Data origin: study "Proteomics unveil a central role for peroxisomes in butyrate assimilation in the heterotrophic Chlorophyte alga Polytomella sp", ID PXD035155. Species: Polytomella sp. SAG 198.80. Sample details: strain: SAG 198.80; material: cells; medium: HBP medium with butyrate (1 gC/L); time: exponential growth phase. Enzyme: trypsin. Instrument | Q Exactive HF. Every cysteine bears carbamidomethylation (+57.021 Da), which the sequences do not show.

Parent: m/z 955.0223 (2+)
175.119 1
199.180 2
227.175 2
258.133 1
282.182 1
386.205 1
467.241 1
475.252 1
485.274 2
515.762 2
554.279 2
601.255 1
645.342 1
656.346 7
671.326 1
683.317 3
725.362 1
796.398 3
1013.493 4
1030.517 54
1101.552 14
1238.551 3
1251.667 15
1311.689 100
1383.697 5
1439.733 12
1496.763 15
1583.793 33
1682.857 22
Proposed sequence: IIVSGGAPLAPHIETFMR, probability 99%
Modified residues: none | Explained intensity: 89% | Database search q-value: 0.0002 | Protein: Long-chain-fatty-acid--CoA ligase (PPAR00522_LOCUS1212, A0A7S0UJY6) | Position in protein: 390-407 | Precursor neutral mass: 1908.030 Da | Residues the ladder does not order: G6-A7, P8-L9, P11-H12, T15-M17
Peak identities:
1311.689  y11
1030.517  y8
1583.793  y15
1682.857  y16
1496.763  y14
1101.552  y9
1439.733  y13
656.346  y11^2+
1013.493  y8-NH3
683.317  y5
796.398  y6
227.175  b2
554.279  y4
199.180  a2
725.362  int PHIETF
282.182  int APL
175.119  y1